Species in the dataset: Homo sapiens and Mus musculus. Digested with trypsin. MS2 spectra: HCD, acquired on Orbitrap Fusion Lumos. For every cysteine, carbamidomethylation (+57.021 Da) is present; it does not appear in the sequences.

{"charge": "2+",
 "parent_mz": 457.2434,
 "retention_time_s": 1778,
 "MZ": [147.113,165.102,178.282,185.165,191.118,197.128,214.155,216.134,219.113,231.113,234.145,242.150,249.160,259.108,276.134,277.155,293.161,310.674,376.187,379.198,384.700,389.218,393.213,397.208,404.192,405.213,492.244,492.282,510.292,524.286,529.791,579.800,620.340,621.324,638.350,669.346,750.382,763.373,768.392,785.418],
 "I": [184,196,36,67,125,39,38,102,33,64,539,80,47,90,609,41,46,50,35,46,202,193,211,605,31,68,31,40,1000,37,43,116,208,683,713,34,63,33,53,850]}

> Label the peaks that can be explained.
147.113: y1 | 234.145: y2 | 397.208: y3 | 510.292: y4 | 638.350: y5 | 785.418: y6 | 393.213: y6^2 | 276.134: b3 | 404.192: b4 | 216.134: y2-H2O | 379.198: y3-H2O | 492.282: y4-H2O | 620.340: y5-H2O | 621.324: y5-NH3 | 310.674: y5-H2O^2 | 768.392: y6-NH3 | 384.700: y6-NH3^2 | 191.118: int(AF-CO) | 214.155: int(QL-CO) | 219.113: int(AF) | 242.150: int(QL) | 249.160: int(LY-CO) | 277.155: int(LY) | 389.218: int(FQL) | 405.213: int(QLY) | 492.244: int(QLYS)

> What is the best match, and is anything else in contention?
GAFQLYSK [0.99]